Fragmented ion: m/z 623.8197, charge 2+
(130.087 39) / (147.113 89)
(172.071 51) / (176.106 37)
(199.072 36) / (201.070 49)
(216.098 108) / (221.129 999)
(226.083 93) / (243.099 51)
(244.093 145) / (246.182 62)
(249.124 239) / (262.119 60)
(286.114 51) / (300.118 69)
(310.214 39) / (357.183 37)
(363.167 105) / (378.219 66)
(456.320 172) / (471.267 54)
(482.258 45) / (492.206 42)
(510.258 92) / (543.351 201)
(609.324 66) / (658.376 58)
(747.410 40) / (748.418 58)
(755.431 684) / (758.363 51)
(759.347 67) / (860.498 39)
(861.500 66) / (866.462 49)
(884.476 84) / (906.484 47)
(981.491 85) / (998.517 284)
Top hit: TFNEPDSPIVK - 0.99
Modifications: none
Chemical formula: C56H87N13O19
Mass error: +0.6 ppm
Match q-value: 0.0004
Source protein: Bromodomain and WD repeat-containing protein 3 (BRWD3, Q6RI45)
Location: 1219-1229
Taxon: Homo sapiens
Stretches of unproven order: T1-F2, P8-I9
Fragment ions:
mz,ion
221.129,a2
755.431,y7
998.517,y9
249.124,b2
543.351,y5
456.320,y4
244.093,int. NE
216.098,int. NE-CO
363.167,b3
226.083,int. NE-H2O
510.258,int. PDSPI
147.113,y1
981.491,y9-NH3
884.476,y8
300.118,int. PDS
378.219,y7++
609.324,int. PDSPIV
246.182,y2
262.119,int. FN
658.376,y6
866.462,y8-H2O
492.206,b4
130.087,y1-NH3
310.214,int. PIV

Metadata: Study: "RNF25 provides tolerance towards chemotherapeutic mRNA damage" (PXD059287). This one is from Homo sapiens. Sample conditions: strain: HAP1; material: cells; dose: 5 µM; time: 4 hours; extract: diGly (ubiquitin remnant) peptide enrichment. Cleaved with trypsin. The spectra come from Q Exactive Plus, and fragmentation was by HCD.